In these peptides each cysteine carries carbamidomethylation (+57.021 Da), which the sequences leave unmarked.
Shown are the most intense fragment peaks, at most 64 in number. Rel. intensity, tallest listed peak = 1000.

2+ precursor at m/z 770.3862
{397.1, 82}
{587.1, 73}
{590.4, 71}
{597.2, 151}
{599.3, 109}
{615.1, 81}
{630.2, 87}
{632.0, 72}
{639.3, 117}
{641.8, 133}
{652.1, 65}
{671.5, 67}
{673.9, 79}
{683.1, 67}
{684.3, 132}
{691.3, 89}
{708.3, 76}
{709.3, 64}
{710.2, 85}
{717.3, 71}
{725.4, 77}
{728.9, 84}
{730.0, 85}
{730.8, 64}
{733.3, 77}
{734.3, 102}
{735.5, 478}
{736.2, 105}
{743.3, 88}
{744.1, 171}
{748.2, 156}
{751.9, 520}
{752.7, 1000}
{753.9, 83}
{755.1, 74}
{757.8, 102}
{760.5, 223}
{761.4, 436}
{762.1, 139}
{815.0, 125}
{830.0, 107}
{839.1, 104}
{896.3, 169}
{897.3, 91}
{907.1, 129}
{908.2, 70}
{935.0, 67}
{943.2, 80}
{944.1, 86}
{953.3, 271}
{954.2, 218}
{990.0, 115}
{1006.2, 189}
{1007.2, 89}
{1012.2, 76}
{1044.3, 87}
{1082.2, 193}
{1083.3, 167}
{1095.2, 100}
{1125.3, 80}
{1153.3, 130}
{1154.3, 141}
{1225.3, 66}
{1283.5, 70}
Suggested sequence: SAVEAEGGEITVAAVH
Confidence in the match: 99%
Modified residues: none | Chemical formula: C65H106N18O25 | Matched intensity: 29% | Bonds covered: 11 of 15 | Protein match: Uncharacterized protein (KP509_30G051600, A0A8T2R2D8)
Assignments:
* 397.1 = y_4
* 587.1 = b_6
* 597.2 = y_6
* 641.8 = y_13++
* 683.1 = b_8-H2O
* 691.3 = y_14++
* 710.2 = y_7
* 761.4 = prec-H2O++
* 830.0 = b_9
* 839.1 = y_8
* 896.3 = y_9
* 897.3 = y_9 M+1
* 943.2 = b_10
* 953.3 = y_10
* 1044.3 = b_11
* 1082.2 = y_11
* 1083.3 = y_11 M+1
* 1125.3 = b_12-H2O
* 1153.3 = y_12

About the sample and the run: Sample source (organism): Ceratopteris richardii. Conditions of this sample: run type: fraction series; material: frond extract; extract: native extract, size exclusion chromatography. The protease used was trypsin. Data were collected on Orbitrap Fusion. Low-resolution MS/MS; allow 0.5 m/z on fragment masses.